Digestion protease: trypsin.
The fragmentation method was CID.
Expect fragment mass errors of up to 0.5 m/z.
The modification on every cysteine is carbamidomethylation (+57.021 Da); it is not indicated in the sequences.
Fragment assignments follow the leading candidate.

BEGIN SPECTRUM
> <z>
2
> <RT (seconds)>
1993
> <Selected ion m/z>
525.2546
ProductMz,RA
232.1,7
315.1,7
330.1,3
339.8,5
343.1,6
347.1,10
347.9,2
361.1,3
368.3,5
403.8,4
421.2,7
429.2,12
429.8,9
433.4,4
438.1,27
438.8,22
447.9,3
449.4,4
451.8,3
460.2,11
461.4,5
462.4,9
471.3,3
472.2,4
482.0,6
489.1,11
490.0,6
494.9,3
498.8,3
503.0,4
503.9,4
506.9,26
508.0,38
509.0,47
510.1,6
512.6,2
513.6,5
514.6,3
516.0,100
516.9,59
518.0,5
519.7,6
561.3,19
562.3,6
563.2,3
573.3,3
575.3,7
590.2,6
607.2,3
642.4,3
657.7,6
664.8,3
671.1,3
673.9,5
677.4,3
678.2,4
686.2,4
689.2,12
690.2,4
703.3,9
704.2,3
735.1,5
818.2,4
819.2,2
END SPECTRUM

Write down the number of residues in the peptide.
It has 9 residues.

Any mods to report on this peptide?
None.

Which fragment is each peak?
516.0 [prec-H2O^2]; 438.1 [y7^2]; 561.3 [y5]; 689.2 [y6]; 429.2 [y7-H2O^2]; 460.2 [y4]; 489.1 [b4]; 347.1 [y3]; 703.3 [b6]; 232.1 [y2]; 562.3 [y5 iso1]; 343.1 [b3-H2O]; 590.2 [b5]; 690.2 [y6 iso1]; 472.2 [b4-NH3]; 361.1 [b3]; 704.2 [b6 iso1]

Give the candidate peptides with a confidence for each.
SSWQTLDGR (confidence 99%)

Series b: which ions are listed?
b3, b4, b5 and b6.